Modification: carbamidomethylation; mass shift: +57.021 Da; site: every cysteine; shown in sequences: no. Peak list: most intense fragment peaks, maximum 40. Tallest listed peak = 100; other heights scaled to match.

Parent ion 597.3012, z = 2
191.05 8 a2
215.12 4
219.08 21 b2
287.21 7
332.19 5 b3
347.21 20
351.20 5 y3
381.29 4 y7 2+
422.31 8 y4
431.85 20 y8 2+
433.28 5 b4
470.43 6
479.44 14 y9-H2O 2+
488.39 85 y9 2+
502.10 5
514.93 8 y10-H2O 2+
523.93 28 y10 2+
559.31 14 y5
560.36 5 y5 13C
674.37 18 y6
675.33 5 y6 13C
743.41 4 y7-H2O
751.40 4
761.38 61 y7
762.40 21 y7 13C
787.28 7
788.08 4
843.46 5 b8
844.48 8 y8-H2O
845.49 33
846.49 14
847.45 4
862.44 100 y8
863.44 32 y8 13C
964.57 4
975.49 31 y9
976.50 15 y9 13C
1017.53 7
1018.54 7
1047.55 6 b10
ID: FAITSDHAGFK (99%)
PTMs: none
Elemental formula: C55H80N14O16
Monoisotopic mass: 1192.5877 Da
Matched intensity: 81%
Bonds covered: 9 of 10
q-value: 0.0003
Precursor neutral mass: 1192.588 Da
Residues whose order the peaks leave open: G9-F10

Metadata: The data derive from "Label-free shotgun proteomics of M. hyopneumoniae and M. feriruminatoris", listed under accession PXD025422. The study's record names Mesomycoplasma hyopneumoniae 232 and Mycoplasma feriruminatoris. For digestion, trypsin was used. Setup: LTQ Orbitrap Velos, CID. Expect fragment mass errors of up to 0.5 m/z.